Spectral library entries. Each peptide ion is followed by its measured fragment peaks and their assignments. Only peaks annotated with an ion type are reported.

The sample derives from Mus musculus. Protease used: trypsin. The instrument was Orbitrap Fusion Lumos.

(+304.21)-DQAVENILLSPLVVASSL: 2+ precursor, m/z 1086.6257
- x: 157.097 y: 3 id: int(SP-CO)
- x: 171.112 y: 1 id: int(AV)
- x: 171.149 y: 1 id: int(VV-CO)
- x: 175.071 y: 2 id: int(SS)
- x: 183.149 y: 14 id: int(PL-CO)
- x: 185.092 y: 4 id: int(SP)
- x: 199.143 y: 2 id: int(VV)
- x: 199.180 y: 2 id: int(IL-CO)
- x: 201.123 y: 4 id: y2-H2O
- x: 211.143 y: 25 id: int(PL)
- x: 219.133 y: 2 id: y2
- x: 226.082 y: 3 id: int(EN-H2O)
- x: 227.175 y: 1 id: int(IL)
- x: 229.118 y: 3 id: int(VE)
- x: 244.092 y: 7 id: int(EN)
- x: 270.181 y: 2 id: int(VVA)
- x: 280.167 y: 7 id: int(LSP-H2O)
- x: 298.176 y: 14 id: int(LSP)
- x: 305.213 y: 3 id: cleaved tag
- x: 310.212 y: 21 id: int(PLV)
- x: 343.160 y: 2 id: int(VEN)
- x: 397.244 y: 9 id: int(SPLV)
- x: 409.280 y: 6 id: int(PLVV)
- x: 411.260 y: 1 id: int(LLSP)
- x: 420.240 y: 13 id: b1
- x: 480.317 y: 2 id: int(PLVVA)
- x: 548.299 y: 13 id: b2
- x: 591.340 y: 4 id: a3
- x: 619.335 y: 44 id: b3
- x: 690.409 y: 5 id: a4
- x: 718.404 y: 55 id: b4
- x: 819.452 y: 1 id: a5
- x: 847.445 y: 46 id: b5
- x: 933.492 y: 4 id: a6
- x: 944.466 y: 2 id: b6-NH3
- x: 961.487 y: 100 id: b6
- x: 1046.577 y: 11 id: a7
- x: 1056.558 y: 2 id: b7-H2O
- x: 1074.571 y: 82 id: b7
- x: 1170.631 y: 3 id: b8-NH3
- x: 1187.654 y: 33 id: b8
- x: 1283.714 y: 2 id: b9-NH3
- x: 1300.738 y: 9 id: b9
- x: 1369.758 y: 7 id: b10-H2O
- x: 1387.767 y: 4 id: b10
Confidence: secure

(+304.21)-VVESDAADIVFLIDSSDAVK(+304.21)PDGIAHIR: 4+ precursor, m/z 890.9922
- x: 110.071 y: 3 id: H immonium
- x: 120.080 y: 7 id: F immonium
- x: 175.118 y: 8 id: y1
- x: 201.123 y: 4 id: int(VE-CO)
- x: 203.066 y: 4 id: int(SD)
- x: 219.149 y: 3 id: int(VF-CO)
- x: 229.118 y: 4 id: int(VE)
- x: 233.164 y: 4 id: int(FL-CO)
- x: 247.143 y: 5 id: int(VF)
- x: 258.108 y: 6 id: int(DAA)
- x: 261.159 y: 4 id: int(FL)
- x: 274.103 y: 4 id: int(SDA)
- x: 305.214 y: 12 id: cleaved tag
- x: 376.287 y: 3 id: a1
- x: 404.282 y: 23 id: b1
- x: 496.298 y: 3 id: y4
- x: 503.350 y: 29 id: b2
- x: 591.287 y: 2 id: int(PDGIAH)
- x: 604.398 y: 4 id: a3
- x: 632.393 y: 32 id: b3
- x: 666.403 y: 44 id: y6
- x: 701.413 y: 2 id: b4-H2O
- x: 719.424 y: 8 id: b4
- x: 781.428 y: 3 id: y7
- x: 816.440 y: 14 id: b5-H2O
- x: 834.451 y: 49 id: b5
- x: 861.458 y: 3 id: y8-NH3
- x: 878.482 y: 29 id: y8
- x: 887.478 y: 4 id: b6-H2O
- x: 905.488 y: 41 id: b6
- x: 976.525 y: 21 id: b7
- x: 1073.543 y: 3 id: b8-H2O
- x: 1091.551 y: 100 id: b8
- x: 1204.636 y: 18 id: b9
- x: 1303.701 y: 3 id: b10
- x: 1310.783 y: 16 id: y9
- x: 1409.853 y: 9 id: y10
- x: 1480.889 y: 16 id: y11
- x: 1595.918 y: 4 id: y12
- x: 1682.949 y: 4 id: y13
- x: 1769.978 y: 14 id: y14
- x: 1885.006 y: 14 id: y15
- x: 1998.089 y: 12 id: y16
- x: 2111.172 y: 8 id: y17
- x: 2258.240 y: 8 id: y18
Confidence: secure

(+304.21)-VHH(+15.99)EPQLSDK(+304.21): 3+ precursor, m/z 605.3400
- x: 110.071 y: 20 id: H immonium
- x: 198.123 y: 7 id: int(PQ-CO)
- x: 209.092 y: 10 id: int(EP-H2O)
- x: 226.118 y: 26 id: int(PQ)
- x: 227.102 y: 4 id: int(EP)
- x: 271.174 y: 12 id: b2(2+)
- x: 291.119 y: 10 id: int(HH(+15.99))
- x: 305.214 y: 30 id: cleaved tag
- x: 376.287 y: 15 id: a1
- x: 403.217 y: 6 id: b4-H2O(2+)
- x: 404.282 y: 58 id: b1
- x: 420.162 y: 5 id: int(HH(+15.99)E)
- x: 451.319 y: 79 id: y1
- x: 513.345 y: 7 id: a2
- x: 524.778 y: 10 id: b6(2+)
- x: 541.341 y: 25 id: b2
- x: 566.345 y: 20 id: y2
- x: 653.377 y: 63 id: y3
- x: 694.394 y: 88 id: b3
- x: 766.461 y: 26 id: y4
- x: 795.441 y: 30 id: a4
- x: 823.436 y: 100 id: b4
- x: 877.493 y: 10 id: y5-NH3
- x: 920.490 y: 22 id: b5
- x: 974.547 y: 6 id: y6-NH3
- x: 991.568 y: 3 id: y6
Confidence: probable

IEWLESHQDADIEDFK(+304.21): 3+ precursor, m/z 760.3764
- x: 110.071 y: 29 id: H immonium
- x: 120.080 y: 23 id: F immonium
- x: 159.091 y: 52 id: W immonium
- x: 215.138 y: 30 id: a2
- x: 243.133 y: 20 id: b2
- x: 305.214 y: 24 id: cleaved tag
- x: 381.151 y: 6 id: int(HQD)
- x: 429.212 y: 12 id: b3
- x: 451.319 y: 100 id: y1
- x: 598.387 y: 32 id: y2
- x: 713.413 y: 23 id: y3
- x: 824.443 y: 5 id: y4-H2O
- x: 842.456 y: 8 id: y4
- x: 1023.486 y: 6 id: b8
- x: 1138.509 y: 6 id: b9
- x: 1324.575 y: 19 id: b11
Confidence: secure